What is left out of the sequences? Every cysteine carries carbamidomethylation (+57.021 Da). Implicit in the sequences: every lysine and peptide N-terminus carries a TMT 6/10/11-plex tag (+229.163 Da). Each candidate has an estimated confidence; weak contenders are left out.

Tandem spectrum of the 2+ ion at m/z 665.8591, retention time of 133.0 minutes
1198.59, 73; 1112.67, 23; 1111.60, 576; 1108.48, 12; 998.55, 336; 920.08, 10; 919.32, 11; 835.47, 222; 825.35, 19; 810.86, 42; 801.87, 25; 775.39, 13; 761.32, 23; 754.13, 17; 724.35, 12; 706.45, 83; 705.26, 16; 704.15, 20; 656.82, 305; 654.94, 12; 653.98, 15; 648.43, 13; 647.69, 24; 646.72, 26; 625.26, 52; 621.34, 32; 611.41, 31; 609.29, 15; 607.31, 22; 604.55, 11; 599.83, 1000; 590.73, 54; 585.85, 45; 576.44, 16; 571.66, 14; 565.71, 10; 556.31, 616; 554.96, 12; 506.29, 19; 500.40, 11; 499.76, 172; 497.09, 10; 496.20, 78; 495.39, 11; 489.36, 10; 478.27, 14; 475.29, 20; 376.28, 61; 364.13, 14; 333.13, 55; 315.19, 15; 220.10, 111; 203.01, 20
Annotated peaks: 220.10 -> y_2 | 333.13 -> y_3 | 496.20 -> y_4 | 625.26 -> y_5 | 706.45 -> b_4 | 835.47 -> b_5 | 998.55 -> b_6 | 1111.60 -> b_7 | 1198.59 -> b_8 | 656.82 -> p-H2O++ | 497.09 -> y_4 isotope | 1112.67 -> b_7 isotope
Candidate peptides:
1) LYTVEYLSN, confident, 99%
Mods: only the fixed ones | Elemental formula: C59[13C]4H96N11[15N]O19 | Calculated mass: 1329.7019 Da | Share of listed intensity explained: 43% | Bond coverage: 5 of 8 | Source protein: Bleomycin hydrolase (BLMH, Q13867) | Species: Homo sapiens | Precursor neutral mass: 1329.704 Da | Order not fixed by the main ion series: L1-V4

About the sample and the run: The sample analysed here came from Homo sapiens. Experimental condition: run type: fraction series; strain: Jurkat; material: cells; health: T-cell acute lymphoblastic leukemia cell line; time: 4 hours; tmt channels: vehicle (DMSO) x3, ALV1 1 µM, ALV2 1 µM; fraction: 3. Protease for the digest: trypsin. MS instrument: Orbitrap Fusion Lumos | fragmentation: CID. Low-resolution MS/MS; allow 0.5 m/z on fragment masses.